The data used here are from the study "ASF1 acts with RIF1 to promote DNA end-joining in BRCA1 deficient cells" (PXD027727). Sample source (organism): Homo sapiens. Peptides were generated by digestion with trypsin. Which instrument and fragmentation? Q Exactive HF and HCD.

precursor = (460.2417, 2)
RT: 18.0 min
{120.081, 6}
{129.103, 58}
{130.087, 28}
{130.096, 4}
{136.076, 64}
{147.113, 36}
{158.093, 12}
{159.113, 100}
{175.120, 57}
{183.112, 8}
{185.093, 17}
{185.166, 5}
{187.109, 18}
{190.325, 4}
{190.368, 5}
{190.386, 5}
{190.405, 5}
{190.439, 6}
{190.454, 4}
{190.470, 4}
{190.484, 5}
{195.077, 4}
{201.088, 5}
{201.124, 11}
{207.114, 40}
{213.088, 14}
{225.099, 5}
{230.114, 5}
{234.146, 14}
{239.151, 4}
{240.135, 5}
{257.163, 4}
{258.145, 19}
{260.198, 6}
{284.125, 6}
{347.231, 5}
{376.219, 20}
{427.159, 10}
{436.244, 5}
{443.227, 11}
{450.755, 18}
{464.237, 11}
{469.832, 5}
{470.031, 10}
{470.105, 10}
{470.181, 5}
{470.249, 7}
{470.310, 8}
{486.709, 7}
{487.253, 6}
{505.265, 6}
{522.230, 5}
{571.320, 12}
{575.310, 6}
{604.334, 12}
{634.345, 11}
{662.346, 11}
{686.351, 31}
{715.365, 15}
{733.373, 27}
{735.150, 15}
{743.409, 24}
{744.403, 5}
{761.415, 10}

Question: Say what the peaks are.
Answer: 129.10 is y1-H2O; 130.09 is y1-NH3; 147.11 is y1; 159.11 is a2; 187.11 is b2; 257.16 is y2-H2O; 258.15 is y2-NH3; 376.22 is y3; 487.25 is y4-H2O; 505.27 is y4; 604.33 is y5; 715.37 is y6-H2O; 733.37 is y6

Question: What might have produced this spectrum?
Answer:
1. SVEVETQK | 0.99

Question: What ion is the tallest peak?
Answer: For m/z 159.113, the assignment is a2: the first 2 residues (SV), charge 1+, minus CO.